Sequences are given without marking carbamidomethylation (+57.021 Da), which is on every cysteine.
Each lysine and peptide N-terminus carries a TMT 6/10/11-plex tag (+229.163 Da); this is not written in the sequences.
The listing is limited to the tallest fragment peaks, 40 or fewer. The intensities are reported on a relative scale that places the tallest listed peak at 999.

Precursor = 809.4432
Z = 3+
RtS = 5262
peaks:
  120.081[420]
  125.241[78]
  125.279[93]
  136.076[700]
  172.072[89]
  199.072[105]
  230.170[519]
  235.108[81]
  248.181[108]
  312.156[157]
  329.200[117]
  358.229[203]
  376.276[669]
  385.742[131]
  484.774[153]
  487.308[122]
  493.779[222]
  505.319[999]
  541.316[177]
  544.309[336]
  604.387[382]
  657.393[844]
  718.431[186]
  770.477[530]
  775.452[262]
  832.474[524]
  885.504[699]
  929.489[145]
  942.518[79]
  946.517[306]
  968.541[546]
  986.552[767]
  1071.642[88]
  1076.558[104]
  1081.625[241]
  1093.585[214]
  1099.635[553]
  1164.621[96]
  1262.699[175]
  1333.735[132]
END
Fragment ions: 376.28 (y1 +K); 505.32 (y2 +E); 604.39 (y3 +V); 718.43 (y4 +N); 775.45 (y5 +G); 832.47 (y6 +G); 946.52 (y7 +N); 1093.59 (y8 +F); 1164.62 (y9 +A); 358.23 (b1 +Q); 544.31 (b2 +W); 657.39 (b3 +L); 770.48 (b4 +I); 885.50 (b5 +D); 986.55 (b6 +T); 1099.64 (b7 +L); 1262.70 (b8 +Y); 1333.74 (b9 +A); 487.31 (y2-H2O); 929.49 (y7-NH3); 1076.56 (y8-NH3); 968.54 (b6-H2O); 1081.63 (b7-H2O); 1071.64 (a7); 172.07 (NG internal); 235.11 (YA internal); 120.08 (imm(F)); 136.08 (imm(Y)); 230.17 (tag ion)
Best match: QWLIDTLYAFNGGNVEK (prob. 0.99)
Modifications: only the fixed ones
Elemental formula: C107[13C]8H174N24[15N]2O31
Monoisotopic mass: 2425.3047 Da
Explained intensity: 88%
Bonds covered: 16 of 16
Protein's organism: Gadus morhua
Observed mass: 2425.308 Da

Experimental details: Derived from Gadus morhua. The sample: material: liver. The enzyme used for digestion was trypsin. The fragmentation method was HCD, and the measurements were made on Q Exactive.